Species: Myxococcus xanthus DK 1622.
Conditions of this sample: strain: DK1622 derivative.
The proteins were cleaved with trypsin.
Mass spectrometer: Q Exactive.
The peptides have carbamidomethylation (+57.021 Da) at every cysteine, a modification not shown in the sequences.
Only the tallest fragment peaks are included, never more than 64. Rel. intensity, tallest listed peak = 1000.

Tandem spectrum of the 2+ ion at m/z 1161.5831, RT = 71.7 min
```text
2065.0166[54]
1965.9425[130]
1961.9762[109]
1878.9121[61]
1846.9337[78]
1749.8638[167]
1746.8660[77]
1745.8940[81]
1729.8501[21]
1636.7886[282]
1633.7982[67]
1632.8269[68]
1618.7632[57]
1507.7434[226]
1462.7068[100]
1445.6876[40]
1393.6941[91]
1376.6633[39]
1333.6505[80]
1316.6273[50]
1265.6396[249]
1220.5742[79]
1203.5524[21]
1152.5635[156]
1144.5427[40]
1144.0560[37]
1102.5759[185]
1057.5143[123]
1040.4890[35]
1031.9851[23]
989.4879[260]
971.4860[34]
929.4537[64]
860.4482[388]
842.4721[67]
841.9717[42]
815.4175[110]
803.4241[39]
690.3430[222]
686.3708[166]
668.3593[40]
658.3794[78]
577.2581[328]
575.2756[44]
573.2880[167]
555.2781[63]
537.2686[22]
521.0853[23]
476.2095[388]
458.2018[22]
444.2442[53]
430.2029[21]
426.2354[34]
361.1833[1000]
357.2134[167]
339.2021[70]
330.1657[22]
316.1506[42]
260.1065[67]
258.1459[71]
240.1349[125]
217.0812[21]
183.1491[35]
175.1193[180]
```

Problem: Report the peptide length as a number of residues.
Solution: It contains 20 residues.

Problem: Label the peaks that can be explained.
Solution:
175.1193: y1
361.1833: y3
476.2095: y4
577.2581: y5
690.3430: y6
803.4241: y7
860.4482: y8
989.4879: y9
1102.5759: y10
1265.6396: y11
1393.6941: y12
1507.7434: y13
1636.7886: y14
1749.8638: y15
1878.9121: y16
1965.9425: y17
2065.0166: y18
258.1459: b2
357.2134: b3
444.2442: b4
573.2880: b5
686.3708: b6
815.4175: b7
929.4537: b8
1057.5143: b9
1220.5742: b10
1333.6505: b11
1462.7068: b12
1632.8269: b14
1745.8940: b15
1846.9337: b16
1961.9762: b17
458.2018: y4-18
971.4860: y9-18
1376.6633: y12-17
1618.7632: y14-18
240.1349: b2-18
339.2021: b3-18
426.2354: b4-18
555.2781: b5-18
668.3593: b6-18
1040.4890: b9-17
1203.5524: b10-17
1316.6273: b11-17
1445.6876: b12-17
658.3794: a6
1152.5635: p-18(2+)
217.0812: internal-SE
316.1506: internal-EVS
330.1657: internal-SEI

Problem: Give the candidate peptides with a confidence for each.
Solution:
1. KEVSEIENQYLEGLITDGER (99%)

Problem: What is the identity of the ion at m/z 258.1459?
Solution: The peak at m/z 258.1459 belongs to b2, i.e. the first 2 residues (KE), charge 1+.

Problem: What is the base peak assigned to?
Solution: m/z: 361.1833 | Ion: y3 | Description: the last 3 residues (GER), charge 1+

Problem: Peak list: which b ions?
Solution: b2, b3, b4, b5, b6, b7, b8, b9, b10, b11, b12, b14, b15, b16 and b17.

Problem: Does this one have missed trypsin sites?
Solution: Missed cleavage count: 1; located after K1.